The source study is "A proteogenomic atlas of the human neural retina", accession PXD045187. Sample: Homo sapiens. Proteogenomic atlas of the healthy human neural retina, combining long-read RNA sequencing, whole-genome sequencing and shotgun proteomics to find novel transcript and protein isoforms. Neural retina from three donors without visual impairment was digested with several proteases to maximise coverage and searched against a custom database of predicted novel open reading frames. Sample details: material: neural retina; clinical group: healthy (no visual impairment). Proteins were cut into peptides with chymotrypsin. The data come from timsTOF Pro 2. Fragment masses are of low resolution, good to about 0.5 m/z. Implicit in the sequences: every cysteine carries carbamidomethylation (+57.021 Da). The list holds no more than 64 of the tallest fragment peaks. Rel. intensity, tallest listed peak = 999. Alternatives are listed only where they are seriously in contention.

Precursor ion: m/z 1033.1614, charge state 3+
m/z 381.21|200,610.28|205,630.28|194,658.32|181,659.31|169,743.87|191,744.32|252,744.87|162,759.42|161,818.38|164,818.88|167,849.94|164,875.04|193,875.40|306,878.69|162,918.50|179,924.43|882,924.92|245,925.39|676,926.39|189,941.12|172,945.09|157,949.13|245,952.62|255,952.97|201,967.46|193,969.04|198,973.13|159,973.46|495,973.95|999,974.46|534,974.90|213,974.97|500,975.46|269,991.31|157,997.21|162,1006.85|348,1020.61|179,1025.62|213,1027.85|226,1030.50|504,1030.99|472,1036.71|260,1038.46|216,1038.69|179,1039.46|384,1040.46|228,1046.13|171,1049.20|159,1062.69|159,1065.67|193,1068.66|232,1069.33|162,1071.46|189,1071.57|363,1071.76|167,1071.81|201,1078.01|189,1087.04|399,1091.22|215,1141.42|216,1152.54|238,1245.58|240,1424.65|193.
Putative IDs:
- AAAQADMESSKEPGLFDVVIINDSLDQAY, probability 0.90
Formula: C134H209N33O49S | Theoretical neutral mass: 3096.4598 Da | Intensity explained: 27% | Bonds covered: 11 of 28 | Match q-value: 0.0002 | Protein match: Guanylate kinase (GUK1, Q16774) | Taxon: Homo sapiens | Measured neutral mass: 3096.462 Da | Residues the ladder does not order: A1-S9, K11-E12, P13-L15, F16-D17, N22-S24, L25-D26, Q27-Y29
Assigned peaks:
m/z 381.21: y3
m/z 610.28: b12++
m/z 744.32: b15++
m/z 875.04: b17++
m/z 875.40: b9
m/z 924.43: b18++
m/z 973.95: b19++
m/z 1030.50: b20++
m/z 1038.46: y9
m/z 1068.66: y19++
m/z 1087.04: b21++
m/z 1245.58: b24++